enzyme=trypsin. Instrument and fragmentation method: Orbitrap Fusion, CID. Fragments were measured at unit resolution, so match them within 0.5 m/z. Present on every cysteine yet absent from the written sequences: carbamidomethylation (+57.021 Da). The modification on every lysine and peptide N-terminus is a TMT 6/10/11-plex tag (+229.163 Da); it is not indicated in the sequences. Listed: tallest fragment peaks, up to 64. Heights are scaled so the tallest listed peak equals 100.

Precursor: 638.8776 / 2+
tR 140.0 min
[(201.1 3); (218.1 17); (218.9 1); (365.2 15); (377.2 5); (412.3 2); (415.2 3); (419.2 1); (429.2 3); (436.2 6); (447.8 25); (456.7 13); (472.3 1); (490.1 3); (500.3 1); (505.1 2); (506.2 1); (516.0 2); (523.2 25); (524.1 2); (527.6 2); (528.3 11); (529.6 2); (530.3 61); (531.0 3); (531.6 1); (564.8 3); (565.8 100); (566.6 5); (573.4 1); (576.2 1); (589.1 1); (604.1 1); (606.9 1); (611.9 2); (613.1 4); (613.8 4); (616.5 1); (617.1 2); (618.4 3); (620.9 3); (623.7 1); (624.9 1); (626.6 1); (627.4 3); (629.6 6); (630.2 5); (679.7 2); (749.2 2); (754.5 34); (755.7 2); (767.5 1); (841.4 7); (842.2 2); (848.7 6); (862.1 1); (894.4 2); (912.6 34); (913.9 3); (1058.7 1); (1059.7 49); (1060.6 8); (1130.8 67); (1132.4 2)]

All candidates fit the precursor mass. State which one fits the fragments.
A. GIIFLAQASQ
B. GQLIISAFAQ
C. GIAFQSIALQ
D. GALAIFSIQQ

It is B, GQLIISAFAQ. Matched ions (b and y): 2 for A, 13 for B, 3 for C and 1 for D.

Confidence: 99%
Fragment matches:
y2 +AQ	218.1
y3 +F	365.2
y4 +A	436.2
y5 +S	523.2
b2 +GQ	415.2
b3 +L	528.3
b5 +II	754.5
b6 +S	841.4
b7 +A	912.6
b8 +F	1059.7
b9 +A	1130.8
y2-NH3	201.1
y6-H2O	618.4
y5 isotope	524.1
b5 isotope	755.7
b8 isotope	1060.6